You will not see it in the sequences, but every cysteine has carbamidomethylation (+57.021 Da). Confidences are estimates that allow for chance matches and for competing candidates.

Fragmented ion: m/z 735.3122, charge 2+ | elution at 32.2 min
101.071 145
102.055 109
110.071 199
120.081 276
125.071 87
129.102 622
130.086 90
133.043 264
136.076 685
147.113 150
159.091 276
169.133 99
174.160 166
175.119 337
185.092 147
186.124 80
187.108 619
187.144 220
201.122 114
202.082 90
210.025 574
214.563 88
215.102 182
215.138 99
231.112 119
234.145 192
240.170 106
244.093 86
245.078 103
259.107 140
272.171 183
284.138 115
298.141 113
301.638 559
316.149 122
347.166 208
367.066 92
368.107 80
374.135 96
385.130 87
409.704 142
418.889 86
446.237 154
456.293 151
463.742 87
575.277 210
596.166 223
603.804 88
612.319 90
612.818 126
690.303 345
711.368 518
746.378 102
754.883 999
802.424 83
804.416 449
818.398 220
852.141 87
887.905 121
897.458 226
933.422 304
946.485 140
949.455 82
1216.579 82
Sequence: (pyro)-QFDYDKDEVGDR - 99%
Calculated mass: 1468.6107 Da; Intensity explained: 26%; Precursor neutral mass: 1468.610 Da
Identified fragments: 175.119 y_1, 347.166 y_3, 446.237 y_4, 575.277 y_5, 690.303 y_6, 818.398 y_7, 409.704 y_7++, 933.422 y_8, 259.107 b_2, 374.135 b_3, 231.112 a_2, 101.071 Q immonium, 102.055 E immonium, 120.081 F immonium, 136.076 Y immonium

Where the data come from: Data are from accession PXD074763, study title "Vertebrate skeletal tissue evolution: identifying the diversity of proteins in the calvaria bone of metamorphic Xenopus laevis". Source species: Xenopus laevis. Experimental condition: material: calvaria bone (frontoparietal); time: stage NF60 (metamorphic tadpole). Protein cleavage by trypsin. Mass spectrometer Q Exactive HF-X, fragmentation HCD.